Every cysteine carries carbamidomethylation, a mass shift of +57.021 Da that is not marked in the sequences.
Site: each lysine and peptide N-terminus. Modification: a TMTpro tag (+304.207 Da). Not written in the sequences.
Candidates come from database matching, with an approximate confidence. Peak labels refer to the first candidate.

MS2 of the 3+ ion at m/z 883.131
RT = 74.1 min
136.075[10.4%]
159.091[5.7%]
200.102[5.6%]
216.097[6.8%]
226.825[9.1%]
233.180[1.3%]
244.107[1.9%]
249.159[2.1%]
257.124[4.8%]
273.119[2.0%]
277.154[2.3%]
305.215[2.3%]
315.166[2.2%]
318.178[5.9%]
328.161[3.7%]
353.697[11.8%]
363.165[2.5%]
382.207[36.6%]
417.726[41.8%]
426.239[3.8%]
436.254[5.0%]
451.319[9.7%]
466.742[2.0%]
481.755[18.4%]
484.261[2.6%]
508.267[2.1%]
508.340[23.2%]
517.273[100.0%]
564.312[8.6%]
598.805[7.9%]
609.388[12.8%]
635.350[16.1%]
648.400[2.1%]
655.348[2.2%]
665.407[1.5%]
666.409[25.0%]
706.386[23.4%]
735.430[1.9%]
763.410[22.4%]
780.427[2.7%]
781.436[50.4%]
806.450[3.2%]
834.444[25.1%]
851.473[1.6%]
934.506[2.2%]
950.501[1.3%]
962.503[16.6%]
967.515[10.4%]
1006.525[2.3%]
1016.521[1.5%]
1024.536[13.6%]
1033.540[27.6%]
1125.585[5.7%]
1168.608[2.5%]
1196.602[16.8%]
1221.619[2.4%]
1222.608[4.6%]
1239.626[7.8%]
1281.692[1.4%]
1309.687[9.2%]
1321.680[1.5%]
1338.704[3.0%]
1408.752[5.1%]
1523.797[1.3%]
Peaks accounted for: y5 781.436 | b8 1033.540 | b6 834.444 | y4 666.409 | b4 706.386 | y2 508.340 | b5 763.410 | b9 1196.602 | b7 962.503 | b3 635.350 | y7 1024.536 | y3 609.388 | immonium Y 136.075 | y6 967.515 | y1 451.319 | b10 1309.687 | b2 564.312 | y9 1239.626 | NT internal 216.097 | y8 1125.585 | immonium W 159.091 | QA internal 200.102 | b11 1408.752 | b1 436.254 | GAQ internal 257.124 | y9-NH3 1222.608 | QAAG internal 328.161 | a6 806.450 | y10 1338.704 | y6^2 484.261 | QAY internal 363.165 | a9 1168.608 | y9-H2O 1221.619 | YL internal 277.154 | y7-H2O 1006.525 | cleaved tag 305.215 | VNT internal 315.166 | a7 934.506 | y4-H2O 648.400 | YL-CO internal 249.159 | NTG internal 273.119 | GW internal 244.107 | b8-NH3 1016.521 | a10 1281.692
Proposed sequence: MQAAGAQAYLVNTGWN(+0.98)GTGK
Conf.: high
Chemical formula: C104[13C]14H185N27[15N]4O35S
Matched intensity: 62%

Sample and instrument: Proteolysis: trypsin. The instrument was Orbitrap Fusion Lumos.